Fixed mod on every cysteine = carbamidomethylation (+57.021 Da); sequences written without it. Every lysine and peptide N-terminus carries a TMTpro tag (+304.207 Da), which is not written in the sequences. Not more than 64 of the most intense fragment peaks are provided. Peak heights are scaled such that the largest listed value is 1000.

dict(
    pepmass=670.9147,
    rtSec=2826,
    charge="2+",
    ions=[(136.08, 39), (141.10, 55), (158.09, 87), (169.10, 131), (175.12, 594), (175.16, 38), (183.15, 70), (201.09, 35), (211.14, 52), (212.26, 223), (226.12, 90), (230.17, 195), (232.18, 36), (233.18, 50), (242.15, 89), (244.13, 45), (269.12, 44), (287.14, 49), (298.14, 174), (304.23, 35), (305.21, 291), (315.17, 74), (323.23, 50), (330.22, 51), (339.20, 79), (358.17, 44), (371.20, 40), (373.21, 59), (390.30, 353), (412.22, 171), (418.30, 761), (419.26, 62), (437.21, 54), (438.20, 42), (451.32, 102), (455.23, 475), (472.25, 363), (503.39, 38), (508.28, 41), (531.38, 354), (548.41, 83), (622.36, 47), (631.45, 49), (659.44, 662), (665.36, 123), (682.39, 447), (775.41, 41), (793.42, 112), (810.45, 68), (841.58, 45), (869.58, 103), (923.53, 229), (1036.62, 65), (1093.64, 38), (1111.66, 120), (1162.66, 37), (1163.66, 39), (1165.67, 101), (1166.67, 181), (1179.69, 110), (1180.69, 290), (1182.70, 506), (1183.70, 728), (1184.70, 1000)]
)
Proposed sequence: LLQPLPAER
Probability: 0.99
Close rivals: -
Modified residues: only the fixed ones; Monoisotopic mass: 1339.8148 Da; Error: +0.0 ppm; Share of listed intensity explained: 56%; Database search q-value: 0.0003; Organism: Rattus norvegicus
Peak labels: {"PA-CO internal": 141.10, "y1-NH3": 158.09, "PA internal": 169.10, "y1": 175.12, "PL-CO internal": 183.15, "AE internal": 201.09, "PL internal": 211.14, "QP internal": 226.12, "LQ internal": 242.15, "y2-NH3": 287.14, "PAE internal": 298.14, "tag ion": 305.21, "LQP internal": 339.20, "y3-NH3": 358.17, "a1": 390.30, "b1": 418.30, "y4-NH3": 455.23, "y4": 472.25, "a2": 503.39, "PLPAE internal": 508.28, "b2": 531.38, "a3": 631.45, "b3": 659.44, "y6-NH3": 665.36, "y6": 682.39, "y7-NH3": 793.42, "y7": 810.45, "a5": 841.58, "b5": 869.58, "y8": 923.53}

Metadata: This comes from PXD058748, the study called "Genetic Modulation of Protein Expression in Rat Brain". Organism of origin: Rattus norvegicus. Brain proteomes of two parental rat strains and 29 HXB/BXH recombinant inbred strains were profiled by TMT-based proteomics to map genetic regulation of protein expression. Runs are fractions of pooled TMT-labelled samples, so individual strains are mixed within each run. Conditions of this sample: material: whole brain. Digestion of the proteins employed trypsin. Data were collected with HCD fragmentation on Orbitrap Fusion.